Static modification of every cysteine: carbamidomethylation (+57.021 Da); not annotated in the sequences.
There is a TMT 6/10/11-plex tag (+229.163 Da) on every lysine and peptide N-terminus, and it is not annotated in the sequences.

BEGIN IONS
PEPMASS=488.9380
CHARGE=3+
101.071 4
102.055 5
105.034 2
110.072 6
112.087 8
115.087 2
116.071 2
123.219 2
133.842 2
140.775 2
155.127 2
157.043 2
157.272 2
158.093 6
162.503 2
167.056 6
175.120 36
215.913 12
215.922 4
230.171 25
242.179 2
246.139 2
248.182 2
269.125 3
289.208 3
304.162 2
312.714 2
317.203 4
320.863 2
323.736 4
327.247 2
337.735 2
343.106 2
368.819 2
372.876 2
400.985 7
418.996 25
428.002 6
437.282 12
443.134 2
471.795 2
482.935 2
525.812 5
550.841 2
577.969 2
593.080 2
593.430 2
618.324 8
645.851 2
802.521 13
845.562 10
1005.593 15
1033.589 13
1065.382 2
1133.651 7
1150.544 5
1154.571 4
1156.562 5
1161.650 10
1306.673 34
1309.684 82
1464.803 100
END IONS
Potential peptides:
  SKQACQER, firm, 99%
Matched intensity: 49%
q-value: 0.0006
Organism: Homo sapiens
Neutral mass: 1463.792 Da
Residues the ladder does not order: none
Labelled peaks: 101.071 = imm. Q, 102.055 = imm. E, 112.087 = imm. R-NH3, 158.093 = y1-NH3, 175.120 = y1, 230.171 = whole tag, 289.208 = a1, 304.162 = y2, 317.203 = b1, 337.735 = b2^2+, 437.282 = b4^2+, 482.935 = prec-H2O^3+, 645.851 = b7^2+, 802.521 = b3, 1005.593 = a5, 1033.589 = b5, 1133.651 = a6, 1161.650 = b6, 1464.803 = prec

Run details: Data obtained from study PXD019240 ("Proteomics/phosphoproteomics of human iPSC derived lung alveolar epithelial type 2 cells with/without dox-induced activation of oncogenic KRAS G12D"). The sample originates from Homo sapiens. Sample details: strain: iPSC line with NKX2-1 GFP and SFTPC tdTomato reporters; material: iPSC-derived alveolar epithelial type 2 cells; genotype: doxycycline-inducible KRAS G12D in AAVS1; extract: whole proteome; tmt mix: doxycycline vs vehicle. Proteins were digested with trypsin. Instrument used: Q Exactive HF-X. Multiply charged fragments may be listed at their singly charged m/z, since the data were charge-deconvoluted.